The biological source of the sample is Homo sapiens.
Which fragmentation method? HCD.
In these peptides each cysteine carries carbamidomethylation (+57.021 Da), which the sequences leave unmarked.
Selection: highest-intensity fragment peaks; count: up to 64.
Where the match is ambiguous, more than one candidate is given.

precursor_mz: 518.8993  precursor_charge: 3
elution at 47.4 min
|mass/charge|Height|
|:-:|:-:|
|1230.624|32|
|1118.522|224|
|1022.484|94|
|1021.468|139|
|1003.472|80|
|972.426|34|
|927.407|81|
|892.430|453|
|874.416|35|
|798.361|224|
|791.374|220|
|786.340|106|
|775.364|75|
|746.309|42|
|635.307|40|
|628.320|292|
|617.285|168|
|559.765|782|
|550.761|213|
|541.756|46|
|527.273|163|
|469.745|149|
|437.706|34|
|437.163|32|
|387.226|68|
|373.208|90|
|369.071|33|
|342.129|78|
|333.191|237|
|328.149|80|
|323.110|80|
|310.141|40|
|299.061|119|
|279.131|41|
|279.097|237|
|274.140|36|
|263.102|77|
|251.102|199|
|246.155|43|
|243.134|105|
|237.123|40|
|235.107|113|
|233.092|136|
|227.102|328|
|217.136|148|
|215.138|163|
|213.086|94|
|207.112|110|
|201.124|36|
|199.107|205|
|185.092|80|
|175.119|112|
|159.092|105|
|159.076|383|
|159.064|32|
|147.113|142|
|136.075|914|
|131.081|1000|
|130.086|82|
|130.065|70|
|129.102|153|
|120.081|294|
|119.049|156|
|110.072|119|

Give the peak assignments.
147.11 y1
333.19 y2
527.27 y4
628.32 y5
791.37 y6
892.43 y7
1021.47 y8
1118.52 y9
559.77 y9^2
617.29 y10^2
159.08 b2
437.16 b4
129.10 y1-H2O
130.09 y1-NH3
874.42 y7-H2O
437.71 y7-H2O^2
1003.47 y8-H2O
550.76 y9-H2O^2
746.31 b7-H2O
131.08 a2
185.09 internal DP-CO
199.11 internal PE-CO
207.11 internal AY-CO
213.09 internal DP
227.10 internal PE
235.11 internal AY
251.10 internal YD-CO
279.10 internal YD
310.14 internal PET-H2O
328.15 internal PET
342.13 internal DPE
110.07 imm. H
136.08 imm. Y
159.09 imm. W

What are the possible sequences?
SAYDPETYTGHWK, 99%

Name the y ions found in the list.
y1, y2, y4, y5, y6, y7, y8, y9 and y10.

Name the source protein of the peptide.
tRNA (uracil-5-)-methyltransferase homolog A (TRMT2A, Q8IZ69), residues 302 to 314.

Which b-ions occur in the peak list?
b2 and b4.

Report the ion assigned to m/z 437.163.
mz=437.163; ion=b4; description=the first 4 residues (SAYD), charge 1+